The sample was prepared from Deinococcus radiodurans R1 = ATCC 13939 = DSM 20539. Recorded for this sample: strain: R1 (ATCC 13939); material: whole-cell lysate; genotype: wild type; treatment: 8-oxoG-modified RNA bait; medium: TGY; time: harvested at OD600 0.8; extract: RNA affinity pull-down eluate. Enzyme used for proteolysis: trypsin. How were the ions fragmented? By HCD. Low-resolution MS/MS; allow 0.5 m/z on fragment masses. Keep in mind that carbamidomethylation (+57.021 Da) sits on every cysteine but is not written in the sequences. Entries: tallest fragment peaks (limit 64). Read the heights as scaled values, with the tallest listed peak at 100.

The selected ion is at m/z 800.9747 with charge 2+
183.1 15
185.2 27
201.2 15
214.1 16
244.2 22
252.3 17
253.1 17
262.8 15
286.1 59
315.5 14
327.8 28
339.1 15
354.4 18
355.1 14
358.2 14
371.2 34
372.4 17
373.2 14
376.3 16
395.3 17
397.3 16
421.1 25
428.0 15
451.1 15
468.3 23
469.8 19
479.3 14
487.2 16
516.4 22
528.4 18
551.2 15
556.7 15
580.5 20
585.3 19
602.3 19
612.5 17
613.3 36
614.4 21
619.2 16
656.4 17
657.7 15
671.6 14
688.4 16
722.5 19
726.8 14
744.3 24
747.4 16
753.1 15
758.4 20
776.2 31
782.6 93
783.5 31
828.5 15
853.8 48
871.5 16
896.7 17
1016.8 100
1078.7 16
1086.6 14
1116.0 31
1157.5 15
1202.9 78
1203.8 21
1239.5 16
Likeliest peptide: ADVLSVYAGLRPLVK
How sure: 99%
PTMs: none
Monoisotopic mass: 1599.9348 Da
Share of listed intensity explained: 37%
Organism: Deinococcus radiodurans
Neutral mass: 1599.935 Da
Peak identities: 1016.8: y9 | 782.6: y7 | 1202.9: y11 | 286.1: b3 | 853.8: y8 | 783.5: y7 13C | 1116.0: y10 | 468.3: b5-H2O | 1203.8: y11 13C | 602.3: y11²⁺ | 585.3: b6 | 612.5: y5